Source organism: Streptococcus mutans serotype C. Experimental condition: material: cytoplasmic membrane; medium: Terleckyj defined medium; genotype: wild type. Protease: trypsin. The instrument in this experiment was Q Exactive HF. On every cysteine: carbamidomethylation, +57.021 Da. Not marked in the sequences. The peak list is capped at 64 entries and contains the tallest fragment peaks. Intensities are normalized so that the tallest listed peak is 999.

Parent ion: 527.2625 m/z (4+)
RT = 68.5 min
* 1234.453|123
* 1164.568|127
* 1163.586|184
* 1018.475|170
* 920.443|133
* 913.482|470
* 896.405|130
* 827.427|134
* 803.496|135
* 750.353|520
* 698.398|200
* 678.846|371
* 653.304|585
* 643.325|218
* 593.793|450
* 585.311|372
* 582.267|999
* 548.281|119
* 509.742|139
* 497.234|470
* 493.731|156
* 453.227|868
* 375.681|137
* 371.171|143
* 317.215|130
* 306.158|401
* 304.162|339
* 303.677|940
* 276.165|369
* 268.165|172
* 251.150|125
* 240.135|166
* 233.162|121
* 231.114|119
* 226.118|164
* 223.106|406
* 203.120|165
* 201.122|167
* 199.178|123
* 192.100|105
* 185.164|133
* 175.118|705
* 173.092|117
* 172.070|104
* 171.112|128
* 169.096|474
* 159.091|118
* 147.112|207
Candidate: ISVHIN[Deamidated]DTHPAVAPAEFMR 85%
Modifications: deamidation on N6; Formula: C93H144N26O28S; Bonds covered: 9 of 18; Protein match: Alpha-1,4 glucan phosphorylase (IGS65_001035, A0AAX1K3M9); Taxon: Streptococcus mutans; Precursor neutral mass: 2105.021 Da; Order not shown by the fragments: I1-S2, V3-A11
Peak annotations:
* 1234.453|123 unassigned
* 1164.568|127 unassigned
* 1163.586|184 unassigned
* 1018.475|170 unassigned
* 920.443|133 unassigned
* 913.482|470 unassigned
* 896.405|130 unassigned
* 827.427|134 unassigned
* 803.496|135 unassigned
* 750.353|520 y6
* 698.398|200 unassigned
* 678.846|371 b13++
* 653.304|585 y5
* 643.325|218 b12++
* 593.793|450 b11++
* 585.311|372 unassigned
* 582.267|999 y4
* 548.281|119 unassigned
* 509.742|139 unassigned
* 497.234|470 unassigned
* 493.731|156 unassigned
* 453.227|868 y3
* 375.681|137 y6++
* 371.171|143 unassigned
* 317.215|130 unassigned
* 306.158|401 y2
* 304.162|339 unassigned
* 303.677|940 unassigned
* 276.165|369 unassigned
* 268.165|172 int PAV
* 251.150|125 int HI
* 240.135|166 int APA
* 233.162|121 unassigned
* 231.114|119 unassigned
* 226.118|164 unassigned
* 223.106|406 unassigned
* 203.120|165 unassigned
* 201.122|167 b2
* 199.178|123 unassigned
* 192.100|105 unassigned
* 185.164|133 unassigned
* 175.118|705 y1
* 173.092|117 unassigned
* 172.070|104 unassigned
* 171.112|128 int AV
* 169.096|474 int PA
* 159.091|118 unassigned
* 147.112|207 unassigned